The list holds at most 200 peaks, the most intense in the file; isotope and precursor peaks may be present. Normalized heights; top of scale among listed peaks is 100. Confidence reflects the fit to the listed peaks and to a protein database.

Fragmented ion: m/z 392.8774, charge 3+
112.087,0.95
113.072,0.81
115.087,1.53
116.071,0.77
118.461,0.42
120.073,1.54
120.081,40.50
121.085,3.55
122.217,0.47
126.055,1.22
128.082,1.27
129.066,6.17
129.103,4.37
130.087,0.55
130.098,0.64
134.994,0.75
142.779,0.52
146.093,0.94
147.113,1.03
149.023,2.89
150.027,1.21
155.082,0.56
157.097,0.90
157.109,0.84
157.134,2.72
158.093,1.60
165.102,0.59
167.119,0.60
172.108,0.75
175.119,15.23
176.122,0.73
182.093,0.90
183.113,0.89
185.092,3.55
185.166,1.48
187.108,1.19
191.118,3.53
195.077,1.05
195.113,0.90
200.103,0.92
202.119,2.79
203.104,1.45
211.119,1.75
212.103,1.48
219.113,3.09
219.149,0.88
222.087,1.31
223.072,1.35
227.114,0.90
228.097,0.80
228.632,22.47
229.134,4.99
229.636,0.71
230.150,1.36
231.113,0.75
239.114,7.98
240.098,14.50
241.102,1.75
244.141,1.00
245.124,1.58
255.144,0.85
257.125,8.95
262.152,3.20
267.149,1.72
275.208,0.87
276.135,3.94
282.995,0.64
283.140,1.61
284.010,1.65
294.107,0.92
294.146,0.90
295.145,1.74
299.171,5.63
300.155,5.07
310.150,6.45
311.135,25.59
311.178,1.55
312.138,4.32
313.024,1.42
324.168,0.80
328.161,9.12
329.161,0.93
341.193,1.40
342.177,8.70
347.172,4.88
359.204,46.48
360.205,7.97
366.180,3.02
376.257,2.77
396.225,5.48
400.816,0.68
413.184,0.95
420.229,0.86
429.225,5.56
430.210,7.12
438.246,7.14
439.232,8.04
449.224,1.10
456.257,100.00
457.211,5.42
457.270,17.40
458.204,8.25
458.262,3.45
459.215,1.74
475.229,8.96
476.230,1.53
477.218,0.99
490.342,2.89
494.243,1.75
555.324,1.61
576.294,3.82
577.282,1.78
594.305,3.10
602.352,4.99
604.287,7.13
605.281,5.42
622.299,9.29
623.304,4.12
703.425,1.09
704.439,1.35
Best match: QQAFFVPPSR, probability 0.99
PTMs: none | Formula: C55H81N15O14 | Bonds covered: 8 of 9 | Protein match: NAD-capped RNA hydrolase NUDT12 (NUDT12, Q9BQG2) | Location: 436-445 | Neutral mass: 1175.610 Da | Order not shown by the fragments: none
Fragment matches: 112.087 R-NH3 immonium, 120.081 F immonium, 121.085 F immonium M+1, 157.097 int(PS-CO), 157.109 y(1)-H2O, 158.093 y(1)-NH3, 167.119 int(PP-CO), 172.108 int(QA-CO), 175.119 y(1), 176.122 y(1) M+1, 185.092 int(PS), 191.118 int(AF-CO), 195.113 int(PP), 200.103 int(QA), 219.113 int(AF), 228.632 y(4)^2+, 229.134 y(4)^2+ M+1, 229.636 y(4)^2+ M+2, 239.114 b(2)-H2O, 240.098 b(2)-NH3, 241.102 b(2)-NH3 M+1, 244.141 y(2)-H2O, 245.124 y(2)-NH3, 257.125 b(2), 262.152 y(2), 267.149 int(FF-CO), 295.145 int(FF), 310.150 b(3)-H2O, 311.135 b(3)-NH3, 312.138 b(3)-NH3 M+1, 328.161 b(3), 329.161 b(3) M+1, 341.193 y(3)-H2O, 342.177 y(3)-NH3, 347.172 int(QAF), 359.204 y(3), 360.205 y(3) M+1, 366.180 int(AFF), 438.246 y(4)-H2O, 439.232 y(4)-NH3, 456.257 y(4), 458.204 b(4)-NH3, 475.229 b(4), 476.230 b(4) M+1, 494.243 int(QAFF), 555.324 y(5), 594.305 a(5), 604.287 b(5)-H2O, 622.299 b(5), 623.304 b(5) M+1

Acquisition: The material is from Homo sapiens. Digested with trypsin. Fragmentation: HCD.